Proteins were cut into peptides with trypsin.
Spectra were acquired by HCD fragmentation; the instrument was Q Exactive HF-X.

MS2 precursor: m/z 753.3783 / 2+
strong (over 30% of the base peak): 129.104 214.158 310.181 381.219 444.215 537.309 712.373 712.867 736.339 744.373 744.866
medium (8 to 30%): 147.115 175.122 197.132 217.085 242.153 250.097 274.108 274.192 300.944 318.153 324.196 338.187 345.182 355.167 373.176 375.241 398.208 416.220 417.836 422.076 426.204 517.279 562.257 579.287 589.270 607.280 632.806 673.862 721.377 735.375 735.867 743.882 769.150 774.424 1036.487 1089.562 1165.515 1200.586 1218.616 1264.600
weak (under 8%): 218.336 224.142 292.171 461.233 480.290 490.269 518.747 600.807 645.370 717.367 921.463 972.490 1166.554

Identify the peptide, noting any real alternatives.
* QIVEDM(+15.99)EKNEVR: 99%

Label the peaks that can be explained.
175.122 -> y1; 214.158 -> a2; 224.142 -> b2-H2O; 242.153 -> b2; 274.192 -> y2; 324.196 -> b3-NH3; 461.233 -> y7++; 517.279 -> y4; 518.747 -> y8++; 600.807 -> y10-CH4SO++; 632.806 -> y10++; 645.370 -> y5; 721.377 -> precursor-CH4SO++; 744.373 -> precursor-H2O++; 744.866 -> precursor-NH3++; 774.424 -> y6; 921.463 -> y7; 972.490 -> y8-CH4SO; 1036.487 -> y8; 1264.600 -> y10
Likely co-fragmented peptide: ASKETQEQIDTVR/2 at m/z 752.90, with 375.241 -> y3; 416.220 -> b4; 490.269 -> y4; 1089.562 -> y9; 1218.616 -> y10